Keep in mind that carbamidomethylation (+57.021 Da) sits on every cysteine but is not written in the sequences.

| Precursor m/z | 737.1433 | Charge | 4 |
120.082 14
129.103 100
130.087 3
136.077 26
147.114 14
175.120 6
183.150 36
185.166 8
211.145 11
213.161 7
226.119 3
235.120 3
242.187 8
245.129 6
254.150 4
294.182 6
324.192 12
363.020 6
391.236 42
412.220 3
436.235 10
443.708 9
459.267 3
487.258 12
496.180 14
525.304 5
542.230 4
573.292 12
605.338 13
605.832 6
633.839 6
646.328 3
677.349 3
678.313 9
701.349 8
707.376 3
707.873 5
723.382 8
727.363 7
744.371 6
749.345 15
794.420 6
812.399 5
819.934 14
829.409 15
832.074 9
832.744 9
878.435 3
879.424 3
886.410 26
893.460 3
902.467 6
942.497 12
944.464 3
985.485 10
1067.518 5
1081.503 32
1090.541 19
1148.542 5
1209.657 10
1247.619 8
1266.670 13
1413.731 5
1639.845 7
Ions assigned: 175.120: y1 | 436.235: y4 | 573.292: y5 | 701.349: y6 | 829.409: y7 | 942.497: y8 | 1209.657: y11 | 605.338: y11^2 | 1266.670: y12 | 633.839: y12^2 | 1413.731: y13 | 707.376: y13^2 | 819.934: y15^2 | 893.460: y16^2 | 1090.541: y19^2 | 727.363: y19^3 | 1247.619: y23^2 | 832.074: y23^3 | 242.187: b2 | 412.220: int PISGG | 525.304: int PISGGI | 120.082: immonium F | 707.873: y13^2 13C
Putative peptide: IKPISGGIPHCFPQFGPGLIQQHGFGR
P(correct): 0.99
PTMs: only the fixed ones
Elemental formula: C136H205N39O33S
Calculated mass: 2944.5283 Da
Mass error: +5.4 ppm
Backbone bonds with an ion: 14 of 26
Precursor neutral mass: 2944.544 Da
Stretches of unproven order: I1-K2, P3-I4, S5-I8, P9-C11, P13-Q14, P17-L19, G24-G26

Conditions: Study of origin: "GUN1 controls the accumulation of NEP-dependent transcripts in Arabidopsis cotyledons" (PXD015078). Source organism: Arabidopsis thaliana. The proteins underwent trypsin digestion. The mass spectrometer used for acquisition was Q Exactive.